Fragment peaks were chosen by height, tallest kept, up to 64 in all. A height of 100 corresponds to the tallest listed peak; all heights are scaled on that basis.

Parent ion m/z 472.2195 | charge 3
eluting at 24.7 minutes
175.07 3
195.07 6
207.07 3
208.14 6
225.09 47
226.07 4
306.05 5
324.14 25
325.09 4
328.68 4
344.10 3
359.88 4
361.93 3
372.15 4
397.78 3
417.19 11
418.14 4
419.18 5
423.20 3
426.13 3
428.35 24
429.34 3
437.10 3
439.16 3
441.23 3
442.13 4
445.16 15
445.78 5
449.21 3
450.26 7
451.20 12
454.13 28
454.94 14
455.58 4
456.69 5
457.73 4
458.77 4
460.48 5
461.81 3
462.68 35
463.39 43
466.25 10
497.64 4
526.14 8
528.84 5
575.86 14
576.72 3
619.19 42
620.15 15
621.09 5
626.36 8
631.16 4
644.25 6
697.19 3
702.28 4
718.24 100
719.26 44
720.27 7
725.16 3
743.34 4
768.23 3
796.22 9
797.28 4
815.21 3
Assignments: b_5++ 324.14, y_9++ 575.86, precursor-H2O+++ 466.25, y_1 175.07, y_6 768.23, y_7++ 449.21
Hits:
1. YTRPEM(+15.99)DM(+15.99)AIR - 90%
Mods: oxidation on M6 and oxidation on M8
Molecular formula: C58H95N17O20S2
Matched intensity: 8%
Bond coverage: 4 of 10
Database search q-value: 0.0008
Protein's organism: Escherichia coli
Residues the ladder does not order: Y1-T2, R3-P4, M6-I10

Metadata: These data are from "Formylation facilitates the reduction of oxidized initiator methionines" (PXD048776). Organism of origin: Escherichia coli. The study asks how formylation or acetylation of initiator methionines affects their oxidation and their enzymatic reduction by methionine sulfoxide reductases. These two runs appear to be in vitro assays of a formylated MobB N-terminal substrate reduced by MsrA or by MsrB. The sample: method: C18 nanoLC, Orbitrap Fusion Lumos, positive mode, DDA CID. The protease used was trypsin. Ion dissociation was performed by CID. Low-resolution MS/MS; allow 0.5 m/z on fragment masses.